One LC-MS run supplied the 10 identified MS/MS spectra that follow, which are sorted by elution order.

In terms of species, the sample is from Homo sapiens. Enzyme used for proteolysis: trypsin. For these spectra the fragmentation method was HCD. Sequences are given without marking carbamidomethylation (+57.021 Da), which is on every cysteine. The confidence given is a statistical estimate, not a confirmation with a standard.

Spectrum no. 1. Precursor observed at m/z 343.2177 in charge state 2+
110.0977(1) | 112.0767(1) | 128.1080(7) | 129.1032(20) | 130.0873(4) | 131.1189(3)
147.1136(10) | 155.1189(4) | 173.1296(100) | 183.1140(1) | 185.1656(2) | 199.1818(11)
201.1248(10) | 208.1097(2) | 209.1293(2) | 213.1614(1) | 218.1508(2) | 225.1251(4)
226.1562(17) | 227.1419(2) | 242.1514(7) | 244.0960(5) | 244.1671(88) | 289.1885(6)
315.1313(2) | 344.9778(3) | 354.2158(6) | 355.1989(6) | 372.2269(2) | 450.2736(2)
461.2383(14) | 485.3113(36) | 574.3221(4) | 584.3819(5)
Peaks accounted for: 147.1136: y1, 244.1671: y2, 372.2269: y3, 485.3113: y4, 584.3819: y5, 201.1248: b2, 129.1032: y1-H2O, 130.0873: y1-NH3, 226.1562: y2-H2O, 227.1419: y2-NH3, 354.2158: y3-H2O, 355.1989: y3-NH3, 183.1140: b2-H2O, 173.1296: a2, 185.1656: internal VL-CO, 213.1614: internal VL, 242.1514: internal LQ
Possible identities:
1. TVLQPK [99%]
Mods: none
Monoisotopic mass: 684.4170 Da

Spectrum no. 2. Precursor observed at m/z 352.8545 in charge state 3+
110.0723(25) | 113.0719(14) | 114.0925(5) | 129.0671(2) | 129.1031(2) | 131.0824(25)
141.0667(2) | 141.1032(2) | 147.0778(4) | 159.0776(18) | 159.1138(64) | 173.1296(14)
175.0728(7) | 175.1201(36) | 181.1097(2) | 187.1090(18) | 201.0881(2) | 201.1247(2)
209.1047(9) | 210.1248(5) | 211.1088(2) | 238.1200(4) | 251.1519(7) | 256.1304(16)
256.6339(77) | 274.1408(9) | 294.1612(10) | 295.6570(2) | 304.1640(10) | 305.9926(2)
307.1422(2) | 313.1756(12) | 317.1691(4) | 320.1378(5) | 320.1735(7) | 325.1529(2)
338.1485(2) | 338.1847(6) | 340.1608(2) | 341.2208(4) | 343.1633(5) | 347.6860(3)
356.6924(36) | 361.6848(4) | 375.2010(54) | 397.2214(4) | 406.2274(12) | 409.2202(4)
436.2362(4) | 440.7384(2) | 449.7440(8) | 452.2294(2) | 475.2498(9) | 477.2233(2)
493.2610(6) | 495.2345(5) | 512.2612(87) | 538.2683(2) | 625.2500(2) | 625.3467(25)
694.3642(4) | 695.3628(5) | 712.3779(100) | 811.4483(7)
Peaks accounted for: 175.1201: y1, 304.1640: y2, 375.2010: y3, 512.2612: y4, 256.6339: y4^2, 625.3467: y5, 313.1756: y5^2, 712.3779: y6, 356.6924: y6^2, 811.4483: y7, 406.2274: y7^2, 449.7440: y8^2, 493.2610: y9^2, 159.0776: b2, 495.2345: y4-NH3, 694.3642: y6-H2O, 347.6860: y6-H2O^2, 397.2214: y7-H2O^2, 440.7384: y8-H2O^2, 141.0667: b2-H2O, 131.0824: a2, 147.0778: internal SS-CO, 159.1138: internal SV-CO, 173.1296: internal SL-CO, 175.0728: internal SS, 181.1097: internal HA-CO, 187.1090: internal SV, 201.0881: internal AE, 201.1247: internal SL, 209.1047: internal HA, 251.1519: internal LH, 256.1304: internal SSV-H2O, 274.1408: internal SSV, 320.1378: internal HAE-H2O, 320.1735: internal SLH-H2O, 338.1485: internal HAE, 338.1847: internal SLH, 409.2202: internal SLHA, 110.0723: imm(H)
Possible identities:
1. ASSVSLHAER [99%]
Mods: none
Monoisotopic mass: 1055.5360 Da

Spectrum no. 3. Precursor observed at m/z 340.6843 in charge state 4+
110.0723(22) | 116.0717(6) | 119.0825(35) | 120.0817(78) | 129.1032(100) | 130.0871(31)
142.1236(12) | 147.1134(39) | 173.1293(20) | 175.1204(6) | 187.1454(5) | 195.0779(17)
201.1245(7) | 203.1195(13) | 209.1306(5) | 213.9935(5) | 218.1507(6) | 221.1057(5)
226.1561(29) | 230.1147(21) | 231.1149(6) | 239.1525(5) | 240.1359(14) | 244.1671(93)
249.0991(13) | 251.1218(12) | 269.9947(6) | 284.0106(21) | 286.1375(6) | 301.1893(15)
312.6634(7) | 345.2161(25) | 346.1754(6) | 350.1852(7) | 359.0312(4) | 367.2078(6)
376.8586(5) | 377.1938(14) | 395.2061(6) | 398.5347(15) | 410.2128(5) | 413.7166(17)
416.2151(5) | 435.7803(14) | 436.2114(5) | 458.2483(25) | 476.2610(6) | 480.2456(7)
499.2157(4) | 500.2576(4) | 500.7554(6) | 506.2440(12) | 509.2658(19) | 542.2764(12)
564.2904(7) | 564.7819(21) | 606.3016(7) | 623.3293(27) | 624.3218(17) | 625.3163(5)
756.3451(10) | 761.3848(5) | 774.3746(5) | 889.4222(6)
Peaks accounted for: 147.1134: y1, 244.1671: y2, 345.2161: y3, 476.2610: y4, 623.3293: y5, 889.4222: y7, 509.2658: y8^2, 416.2151: y10^3, 129.1032: y1-H2O, 130.0871: y1-NH3, 226.1561: y2-H2O, 458.2483: y4-H2O, 230.1147: y4-NH3^2, 606.3016: y5-NH3, 436.2114: y7-H2O^2, 500.2576: y8-H2O^2, 500.7554: y8-NH3^2, 564.2904: y9-H2O^2, 564.7819: y9-NH3^2, 187.1454: a2, 377.1938: internal KEH-H2O, 395.2061: internal KEH, 542.2764: internal KEHF, 110.0723: imm(H), 120.0817: imm(F)
Possible identities:
1. ITQKEHFMTPK [99%]
Mods: none
Monoisotopic mass: 1358.7017 Da

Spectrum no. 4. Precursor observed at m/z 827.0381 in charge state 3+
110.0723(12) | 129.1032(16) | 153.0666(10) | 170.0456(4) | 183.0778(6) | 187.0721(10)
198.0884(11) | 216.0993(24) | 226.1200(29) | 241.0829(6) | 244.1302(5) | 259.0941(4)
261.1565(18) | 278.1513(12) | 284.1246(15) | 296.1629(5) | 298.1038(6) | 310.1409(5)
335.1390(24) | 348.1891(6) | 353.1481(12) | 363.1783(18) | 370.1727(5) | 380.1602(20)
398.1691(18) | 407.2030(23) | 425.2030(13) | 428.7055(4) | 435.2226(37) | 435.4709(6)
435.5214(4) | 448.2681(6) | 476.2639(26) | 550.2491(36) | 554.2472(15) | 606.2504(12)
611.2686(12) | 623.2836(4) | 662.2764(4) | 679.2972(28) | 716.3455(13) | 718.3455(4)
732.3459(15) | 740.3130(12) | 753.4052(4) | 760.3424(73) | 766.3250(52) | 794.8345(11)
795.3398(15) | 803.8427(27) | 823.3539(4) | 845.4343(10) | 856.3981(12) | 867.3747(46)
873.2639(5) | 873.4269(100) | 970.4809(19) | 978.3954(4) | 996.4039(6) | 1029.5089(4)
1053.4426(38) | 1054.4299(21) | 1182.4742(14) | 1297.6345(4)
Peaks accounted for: 261.1565: y2, 348.1891: y3, 435.2226: y4, 550.2491: y5, 679.2972: y6, 766.3250: y7, 867.3747: y8, 1053.4426: y10, 1182.4742: y11, 803.8427: y15^2, 183.0778: b2, 284.1246: b3, 398.1691: b4, 623.2836: b6, 760.3424: b7, 873.4269: b8, 970.4809: b9, 1297.6345: b12, 129.1032: y1-H2O, 244.1302: y2-NH3, 662.2764: y6-NH3, 978.3954: y9-H2O, 794.8345: y15-H2O^2, 795.3398: y15-NH3^2, 380.1602: b4-H2O, 606.2504: b6-NH3, 856.3981: b8-NH3, 428.7055: b8-NH3^2, 370.1727: a4, 732.3459: a7, 845.4343: a8, 187.0721: internal EG, 198.0884: internal TN-H2O, 216.0993: internal TN, 226.1200: internal PQ, 241.0829: internal EE-H2O, 259.0941: internal EE, 278.1513: internal PPT-H2O, 296.1629: internal PPT, 363.1783: internal PQH, 425.2030: internal PPTE, 476.2639: internal PQHL, 554.2472: internal PPTEE, 611.2686: internal PPTEEG, 110.0723: imm(H)
Possible identities:
1. [-17.0265]-QATNPQHLPPTEEGETSEDSSNK [99%]
Mods: cyclisation to pyroglutamate on the N-terminus
Monoisotopic mass: 2478.0783 Da

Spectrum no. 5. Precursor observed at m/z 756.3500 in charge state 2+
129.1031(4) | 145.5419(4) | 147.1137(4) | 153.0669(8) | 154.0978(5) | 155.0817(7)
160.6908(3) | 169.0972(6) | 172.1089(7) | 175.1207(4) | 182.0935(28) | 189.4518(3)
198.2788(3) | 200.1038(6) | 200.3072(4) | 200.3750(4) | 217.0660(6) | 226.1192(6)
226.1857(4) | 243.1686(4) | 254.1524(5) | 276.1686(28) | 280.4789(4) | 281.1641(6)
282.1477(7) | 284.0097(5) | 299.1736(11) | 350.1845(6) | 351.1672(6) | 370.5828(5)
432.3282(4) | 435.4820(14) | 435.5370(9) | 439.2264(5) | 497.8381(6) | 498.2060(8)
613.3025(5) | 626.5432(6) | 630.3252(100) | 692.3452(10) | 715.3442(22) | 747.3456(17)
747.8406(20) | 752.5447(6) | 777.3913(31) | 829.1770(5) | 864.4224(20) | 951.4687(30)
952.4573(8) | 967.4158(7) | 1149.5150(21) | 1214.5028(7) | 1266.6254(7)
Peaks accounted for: 175.1207: y1, 276.1686: y2, 630.3252: y5, 777.3913: y6, 864.4224: y7, 951.4687: y8, 613.3025: y5-NH3, 747.3456: p-H2O^2, 747.8406: p-NH3^2, 226.1192: internal PQ
Possible identities:
1. [+43.0058]-Q[+0.9840]AVSMSSFPQETR [95%]
Mods: carbamylation on the N-terminus and deamidation on Q1
Monoisotopic mass: 1510.6722 Da

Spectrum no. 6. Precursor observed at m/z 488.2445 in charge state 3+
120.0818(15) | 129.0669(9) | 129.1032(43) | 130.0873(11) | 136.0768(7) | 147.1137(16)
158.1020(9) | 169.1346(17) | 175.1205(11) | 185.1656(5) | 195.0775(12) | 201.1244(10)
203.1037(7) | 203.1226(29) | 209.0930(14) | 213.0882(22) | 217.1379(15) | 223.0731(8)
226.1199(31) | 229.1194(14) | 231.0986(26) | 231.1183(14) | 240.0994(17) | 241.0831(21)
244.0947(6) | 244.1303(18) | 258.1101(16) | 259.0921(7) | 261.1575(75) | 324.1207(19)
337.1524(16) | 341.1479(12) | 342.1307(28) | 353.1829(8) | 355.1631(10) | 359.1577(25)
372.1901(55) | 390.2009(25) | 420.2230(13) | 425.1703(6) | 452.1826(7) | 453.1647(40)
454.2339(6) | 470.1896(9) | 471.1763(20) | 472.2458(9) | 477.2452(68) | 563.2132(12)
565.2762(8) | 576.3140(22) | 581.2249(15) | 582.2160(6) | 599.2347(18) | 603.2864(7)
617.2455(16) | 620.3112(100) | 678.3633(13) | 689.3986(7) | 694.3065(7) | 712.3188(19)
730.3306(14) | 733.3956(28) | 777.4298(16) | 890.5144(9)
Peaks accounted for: 147.1137: y1, 261.1575: y2, 390.2009: y3, 620.3112: y5, 733.3956: y6, 259.0921: b2, 617.2455: b5, 730.3306: b6, 129.1032: y1-H2O, 130.0873: y1-NH3, 244.1303: y2-NH3, 372.1901: y3-H2O, 472.2458: y4-NH3, 603.2864: y5-NH3, 241.0831: b2-H2O, 342.1307: b3-H2O, 471.1763: b4-H2O, 599.2347: b5-H2O, 712.3188: b6-H2O, 231.0986: a2, 201.1244: internal VE-CO, 203.1226: internal MV-CO, 229.1194: internal VE, 231.1183: internal MV, 240.0994: internal EQ-H2O, 244.0947: internal EN, 258.1101: internal EQ, 341.1479: internal TEQ-H2O, 359.1577: internal TEQ
Possible identities:
1. EETEQLLMVENK [99%]
Mods: none
Monoisotopic mass: 1461.7021 Da

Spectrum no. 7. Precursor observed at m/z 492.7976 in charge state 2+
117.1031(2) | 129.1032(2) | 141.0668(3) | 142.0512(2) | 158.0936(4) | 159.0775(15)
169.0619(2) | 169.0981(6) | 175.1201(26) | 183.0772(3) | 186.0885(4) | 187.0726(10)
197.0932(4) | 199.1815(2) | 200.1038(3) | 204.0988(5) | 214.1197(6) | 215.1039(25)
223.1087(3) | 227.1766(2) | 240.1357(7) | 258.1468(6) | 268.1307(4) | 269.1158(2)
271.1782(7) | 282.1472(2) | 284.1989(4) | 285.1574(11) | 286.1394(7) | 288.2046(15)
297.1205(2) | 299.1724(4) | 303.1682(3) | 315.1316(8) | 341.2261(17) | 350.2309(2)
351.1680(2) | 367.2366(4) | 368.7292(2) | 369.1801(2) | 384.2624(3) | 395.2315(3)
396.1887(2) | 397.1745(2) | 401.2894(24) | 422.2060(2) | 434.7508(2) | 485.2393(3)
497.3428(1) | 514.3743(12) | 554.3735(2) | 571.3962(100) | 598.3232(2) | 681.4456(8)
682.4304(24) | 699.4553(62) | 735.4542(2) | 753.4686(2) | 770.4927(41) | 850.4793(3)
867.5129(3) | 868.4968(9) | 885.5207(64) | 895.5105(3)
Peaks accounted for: 175.1201: y1, 288.2046: y2, 401.2894: y3, 514.3743: y4, 571.3962: y5, 699.4553: y6, 350.2309: y6^2, 770.4927: y7, 885.5207: y8, 215.1039: b2, 286.1394: b3, 158.0936: y1-NH3, 271.1782: y2-NH3, 384.2624: y3-NH3, 497.3428: y4-NH3, 554.3735: y5-NH3, 682.4304: y6-NH3, 753.4686: y7-NH3, 868.4968: y8-NH3, 434.7508: y8-NH3^2, 197.0932: b2-H2O, 268.1307: b3-H2O, 269.1158: b3-NH3, 396.1887: b4-H2O, 397.1745: b4-NH3, 258.1468: a3, 159.0775: internal N[+0.9840]A-CO, 186.0885: internal QG, 187.0726: internal N[+0.9840]A, 199.1815: internal LL-CO, 200.1038: internal AQ, 227.1766: internal LL, 284.1989: internal GLL, 299.1724: internal QGL, 315.1316: internal N[+0.9840]AQ
Possible identities:
1. VN[+0.9840]AQGLLIR [99%]
Mods: deamidation on N2
Monoisotopic mass: 983.5764 Da

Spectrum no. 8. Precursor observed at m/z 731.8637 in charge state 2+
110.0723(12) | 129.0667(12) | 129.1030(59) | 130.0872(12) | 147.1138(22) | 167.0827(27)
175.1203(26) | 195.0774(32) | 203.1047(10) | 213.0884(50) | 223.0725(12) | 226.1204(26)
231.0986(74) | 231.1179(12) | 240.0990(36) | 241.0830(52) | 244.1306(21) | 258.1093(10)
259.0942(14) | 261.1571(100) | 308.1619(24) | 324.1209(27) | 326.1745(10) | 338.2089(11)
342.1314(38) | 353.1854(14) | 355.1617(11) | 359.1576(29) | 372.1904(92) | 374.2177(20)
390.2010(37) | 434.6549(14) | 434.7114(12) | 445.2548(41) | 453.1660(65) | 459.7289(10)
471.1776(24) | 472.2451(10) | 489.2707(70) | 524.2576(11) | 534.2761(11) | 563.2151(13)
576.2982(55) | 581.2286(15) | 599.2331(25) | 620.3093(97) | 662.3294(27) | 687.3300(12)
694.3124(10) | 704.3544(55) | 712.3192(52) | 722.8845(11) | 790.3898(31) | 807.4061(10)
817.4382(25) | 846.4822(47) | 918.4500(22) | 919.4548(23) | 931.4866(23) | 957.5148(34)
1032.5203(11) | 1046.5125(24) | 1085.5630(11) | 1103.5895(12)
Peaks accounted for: 147.1138: y1, 261.1571: y2, 390.2010: y3, 489.2707: y4, 620.3093: y5, 846.4822: y7, 1103.5895: y9, 259.0942: b2, 129.1030: y1-H2O, 130.0872: y1-NH3, 244.1306: y2-NH3, 372.1904: y3-H2O, 472.2451: y4-NH3, 957.5148: y8-NH3, 241.0830: b2-H2O, 342.1314: b3-H2O, 471.1776: b4-H2O, 599.2331: b5-H2O, 712.3192: b6-H2O, 231.0986: a2, 231.1179: internal MV, 240.0990: internal EQ-H2O, 258.1093: internal EQ, 359.1576: internal TEQ
Possible identities:
1. EETEQLLMVENK [99%]
Mods: none
Monoisotopic mass: 1461.7021 Da

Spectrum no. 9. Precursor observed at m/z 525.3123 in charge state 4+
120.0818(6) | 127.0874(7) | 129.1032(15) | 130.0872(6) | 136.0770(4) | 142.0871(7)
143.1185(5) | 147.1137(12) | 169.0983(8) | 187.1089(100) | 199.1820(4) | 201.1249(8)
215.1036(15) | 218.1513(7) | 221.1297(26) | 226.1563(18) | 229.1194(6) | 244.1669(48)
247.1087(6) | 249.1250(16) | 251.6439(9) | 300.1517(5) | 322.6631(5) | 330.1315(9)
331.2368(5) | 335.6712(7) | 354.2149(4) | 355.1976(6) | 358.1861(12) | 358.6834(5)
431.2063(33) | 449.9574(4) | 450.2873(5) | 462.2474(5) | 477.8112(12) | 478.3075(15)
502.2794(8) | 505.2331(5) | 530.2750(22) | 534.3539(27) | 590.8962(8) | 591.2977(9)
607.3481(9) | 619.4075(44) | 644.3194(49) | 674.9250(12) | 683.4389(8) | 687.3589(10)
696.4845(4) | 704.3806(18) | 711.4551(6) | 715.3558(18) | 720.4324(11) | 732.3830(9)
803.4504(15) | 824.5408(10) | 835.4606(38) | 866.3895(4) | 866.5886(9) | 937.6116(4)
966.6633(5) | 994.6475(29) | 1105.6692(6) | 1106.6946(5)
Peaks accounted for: 147.1137: y1, 244.1669: y2, 477.8112: y8^2, 534.3539: y9^2, 590.8962: y10^2, 619.4075: y11^2, 683.4389: y12^2, 129.1032: y1-H2O, 130.0872: y1-NH3, 226.1563: y2-H2O, 354.2149: y3-H2O, 355.1976: y3-NH3, 674.9250: y12-NH3^2, 431.2063: b3-H2O, 530.2750: b4-H2O, 644.3194: b5-H2O, 322.6631: b5-H2O^2, 715.3558: b6-H2O, 358.1861: b6-H2O^2, 136.0770: imm(Y)
Possible identities:
1. EYRVNAQGLLIRTVLQPK [90%]
Mods: none
Monoisotopic mass: 2097.2059 Da

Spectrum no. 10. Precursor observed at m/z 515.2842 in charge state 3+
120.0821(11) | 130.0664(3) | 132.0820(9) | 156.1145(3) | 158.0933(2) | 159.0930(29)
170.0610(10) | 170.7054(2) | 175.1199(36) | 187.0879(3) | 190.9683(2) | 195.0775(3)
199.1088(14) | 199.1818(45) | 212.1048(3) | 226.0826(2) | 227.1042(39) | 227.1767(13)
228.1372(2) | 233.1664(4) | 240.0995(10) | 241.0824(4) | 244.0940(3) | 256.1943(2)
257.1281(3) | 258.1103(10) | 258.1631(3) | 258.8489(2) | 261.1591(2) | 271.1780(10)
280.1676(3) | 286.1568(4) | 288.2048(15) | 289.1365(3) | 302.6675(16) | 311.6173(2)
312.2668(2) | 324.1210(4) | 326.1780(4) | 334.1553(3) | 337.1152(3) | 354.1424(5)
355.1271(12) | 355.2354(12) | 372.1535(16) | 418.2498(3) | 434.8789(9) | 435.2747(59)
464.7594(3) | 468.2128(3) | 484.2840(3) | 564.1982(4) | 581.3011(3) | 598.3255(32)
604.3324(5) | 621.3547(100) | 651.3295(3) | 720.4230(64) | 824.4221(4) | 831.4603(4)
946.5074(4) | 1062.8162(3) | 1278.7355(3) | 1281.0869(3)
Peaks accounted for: 175.1199: y1, 288.2048: y2, 435.2747: y3, 621.3547: y4, 720.4230: y5, 227.1767: b2, 355.2354: b3, 484.2840: b4, 598.3255: b5, 824.4221: b7, 158.0933: y1-NH3, 271.1780: y2-NH3, 418.2498: y3-NH3, 604.3324: y4-NH3, 302.6675: y4-NH3^2, 831.4603: y6-H2O, 464.7594: y7-H2O^2, 581.3011: b5-NH3, 199.1818: a2, 199.1088: internal PE-CO, 212.1048: internal NP, 226.0826: internal EN-H2O, 227.1042: internal PE, 233.1664: internal FI-CO, 240.0995: internal QE-H2O, 244.0940: internal EN, 258.1103: internal QE, 258.1631: internal VW-CO, 261.1591: internal FI, 286.1568: internal VW, 334.1553: internal WF, 354.1424: internal QEN-H2O, 372.1535: internal QEN, 120.0821: imm(F), 159.0930: imm(W)
Possible identities:
1. LIQENPEVWFIR [99%]
Mods: none
Monoisotopic mass: 1542.8195 Da